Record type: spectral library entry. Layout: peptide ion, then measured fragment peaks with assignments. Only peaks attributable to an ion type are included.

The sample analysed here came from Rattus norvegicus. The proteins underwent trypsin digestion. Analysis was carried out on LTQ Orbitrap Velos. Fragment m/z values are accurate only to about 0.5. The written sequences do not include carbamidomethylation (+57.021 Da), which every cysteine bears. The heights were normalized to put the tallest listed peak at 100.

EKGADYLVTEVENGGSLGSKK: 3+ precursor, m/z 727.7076
240.23=4% b_2-H2O;
538.45=8% y_11(2+);
653.50=24% y_13(2+);
676.45=9% y_7;
715.99=100% b_13-H2O(2+);
759.78=14% y_15(2+);
760.48=19% b_7-NH3;
825.36=10% b_16(2+);
841.23=68% y_16(2+);
847.65=4% y_9;
934.11=5% y_18(2+);
962.44=37% y_19(2+);
1075.56=6% y_11;
1316.67=6% b_12-H2O
Confidence: firm